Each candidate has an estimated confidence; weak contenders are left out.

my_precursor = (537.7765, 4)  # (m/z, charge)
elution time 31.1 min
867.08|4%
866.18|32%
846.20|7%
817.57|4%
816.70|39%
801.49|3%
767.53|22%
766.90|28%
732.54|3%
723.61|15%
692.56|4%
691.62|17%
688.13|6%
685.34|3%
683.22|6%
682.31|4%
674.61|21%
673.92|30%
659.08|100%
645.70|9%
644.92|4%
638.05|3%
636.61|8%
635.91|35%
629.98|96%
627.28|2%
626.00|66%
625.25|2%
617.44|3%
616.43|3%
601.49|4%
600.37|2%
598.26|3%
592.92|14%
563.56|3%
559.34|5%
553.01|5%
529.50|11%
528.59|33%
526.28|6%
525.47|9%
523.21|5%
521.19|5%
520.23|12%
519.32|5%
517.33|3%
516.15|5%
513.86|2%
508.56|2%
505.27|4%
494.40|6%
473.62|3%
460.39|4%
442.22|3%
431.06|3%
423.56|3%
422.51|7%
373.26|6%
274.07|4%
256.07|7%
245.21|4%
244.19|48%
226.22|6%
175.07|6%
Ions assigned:
175.07 b(2)
244.19 y(2)
274.07 b(3)
373.26 b(4)
442.22 b(5)-H2O
460.39 b(5)
559.34 b(6)
592.92 y(16)+++
616.43 b(7)
626.00 y(10)++
635.91 b(18)+++
659.08 y(18)+++
674.61 y(11)++
766.90 y(13)++
801.49 b(9)
Best hit: SSVVSVGGKPYEDQKEVDPK (0.99)
Modifications: none; Chemical formula: C93H150N24O34; Calculated mass: 2147.0746 Da; Backbone bonds with an ion: 9 of 19; Order taken from the database: G8-K9, Y11-D18, P19-K20

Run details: The analysed material came from Magallana gigas. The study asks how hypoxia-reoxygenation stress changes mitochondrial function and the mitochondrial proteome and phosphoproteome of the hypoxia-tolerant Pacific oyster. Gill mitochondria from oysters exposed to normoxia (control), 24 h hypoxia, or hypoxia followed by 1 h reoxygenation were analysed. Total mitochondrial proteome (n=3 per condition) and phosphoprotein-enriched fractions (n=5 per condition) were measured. Gill mitochondria isolated; total proteins separated by 1D PAGE and in-gel trypsin digested (LTQ Orbitrap Classic), or phosphoproteins enriched with Pro-Q Diamond, short 1D PAGE cleanup, in-gel digestion, StageTips; C18 nanoLC, data-dependent CID MS/MS on LTQ Orbitrap Velos. Conditions of this sample: material: gill mitochondria. Proteins were proteolysed with trypsin. Frag. method: CID. Fragment masses are of low resolution, good to about 0.5 m/z.